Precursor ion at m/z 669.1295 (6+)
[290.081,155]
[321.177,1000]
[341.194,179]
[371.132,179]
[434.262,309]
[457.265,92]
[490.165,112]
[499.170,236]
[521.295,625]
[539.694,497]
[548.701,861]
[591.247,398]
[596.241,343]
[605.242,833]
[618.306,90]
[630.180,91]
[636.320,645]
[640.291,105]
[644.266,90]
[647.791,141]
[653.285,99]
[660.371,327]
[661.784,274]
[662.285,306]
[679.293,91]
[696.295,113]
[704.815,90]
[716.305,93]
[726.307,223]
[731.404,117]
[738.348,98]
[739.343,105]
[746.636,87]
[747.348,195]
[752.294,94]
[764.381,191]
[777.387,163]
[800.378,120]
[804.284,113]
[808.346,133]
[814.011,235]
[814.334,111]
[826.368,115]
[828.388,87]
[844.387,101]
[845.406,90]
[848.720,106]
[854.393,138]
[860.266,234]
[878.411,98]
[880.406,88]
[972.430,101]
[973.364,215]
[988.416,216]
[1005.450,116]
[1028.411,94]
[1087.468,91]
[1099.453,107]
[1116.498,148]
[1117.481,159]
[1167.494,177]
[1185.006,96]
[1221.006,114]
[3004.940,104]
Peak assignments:
321.177 y3
434.262 y4
521.295 y5
636.320 y6
764.381 y7
878.411 y8
1167.494 y10
738.348 y19(3+)
800.378 y21(3+)
548.701 b9(2+)
605.242 b10(2+)
661.784 b11(2+)
726.307 b12(2+)
752.294 b19(3+)
618.306 y6-H2O
747.348 y7-NH3
539.694 b9-H2O(2+)
596.241 b10-H2O(2+)
290.081 int. EC[Carbamidomethyl]
662.285 b11(2+) isotope
Peptide matches:
- VHTEC[Carbamidomethyl]C[Carbamidomethyl]HGDLLEC[Carbamidomethyl]ADDRADLAKYIC[Carbamidomethyl]ENQDSISSK - 90%
Chemical formula: C162H257N49O62S4; Theoretical neutral mass: 4008.7347 Da; Precursor error: -0.3 ppm; Matched intensity: 54%; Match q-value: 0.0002; Source protein: Albumin (ALB, P02768); Position in protein: 265-298; Species: Homo sapiens; Precursor neutral mass: 4008.733 Da

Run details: Species sampled: Arabidopsis thaliana. Conditions of this sample: strain: Col-0; material: seedlings; time: 2 weeks old. Peptides were produced with trypsin as the protease. Precursors were fragmented using HCD; instrument: Q Exactive.